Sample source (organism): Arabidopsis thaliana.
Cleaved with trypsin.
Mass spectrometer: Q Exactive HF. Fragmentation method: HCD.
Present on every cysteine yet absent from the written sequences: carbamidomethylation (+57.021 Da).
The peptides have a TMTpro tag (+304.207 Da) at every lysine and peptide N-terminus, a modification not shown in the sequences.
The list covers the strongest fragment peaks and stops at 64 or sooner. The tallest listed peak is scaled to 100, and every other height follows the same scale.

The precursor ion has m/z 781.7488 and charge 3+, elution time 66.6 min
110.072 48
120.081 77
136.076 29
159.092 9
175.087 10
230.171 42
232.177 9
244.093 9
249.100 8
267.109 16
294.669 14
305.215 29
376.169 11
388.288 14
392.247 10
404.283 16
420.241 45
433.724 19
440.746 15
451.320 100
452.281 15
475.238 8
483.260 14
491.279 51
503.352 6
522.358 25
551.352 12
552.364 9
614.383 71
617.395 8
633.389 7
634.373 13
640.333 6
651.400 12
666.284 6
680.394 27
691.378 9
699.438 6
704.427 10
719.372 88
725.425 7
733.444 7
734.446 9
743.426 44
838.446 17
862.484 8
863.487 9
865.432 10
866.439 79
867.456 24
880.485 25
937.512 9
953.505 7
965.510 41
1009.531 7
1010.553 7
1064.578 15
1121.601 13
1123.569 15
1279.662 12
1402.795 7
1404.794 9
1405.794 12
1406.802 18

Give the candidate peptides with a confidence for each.
DAPMFVVGVNEHEYK
Match confidence: almost certain, 99%

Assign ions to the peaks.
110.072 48 imm H
120.081 77 imm F
136.076 29 imm Y
159.092 9 n/a
175.087 10 n/a
230.171 42 n/a
232.177 9 n/a
244.093 9 internal NE
249.100 8 internal EH-18
267.109 16 internal EH
294.669 14 n/a
305.215 29 tag ion
376.169 11 internal PMF
388.288 14 n/a
392.247 10 a1
404.283 16 n/a
420.241 45 b1
433.724 19 n/a
440.746 15 y4^2+
451.320 100 y1
452.281 15 n/a
475.238 8 internal PMFV
483.260 14 n/a
491.279 51 b2
503.352 6 n/a
522.358 25 n/a
551.352 12 n/a
552.364 9 n/a
614.383 71 y2
617.395 8 n/a
633.389 7 n/a
634.373 13 n/a
640.333 6 y8^2+
651.400 12 n/a
666.284 6 n/a
680.394 27 n/a
691.378 9 a4
699.438 6 n/a
704.427 10 n/a
719.372 88 b4
725.425 7 n/a
733.444 7 n/a
734.446 9 n/a
743.426 44 y3
838.446 17 a5
862.484 8 n/a
863.487 9 n/a
865.432 10 b13^2+
866.439 79 b5
867.456 24 n/a
880.485 25 y4
937.512 9 a6
953.505 7 y14-18^2+
965.510 41 b6
1009.531 7 y5
1010.553 7 n/a
1064.578 15 b7
1121.601 13 b8
1123.569 15 y6
1279.662 12 y8
1402.795 7 n/a
1404.794 9 n/a
1405.794 12 n/a
1406.802 18 n/a

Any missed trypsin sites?
No, none.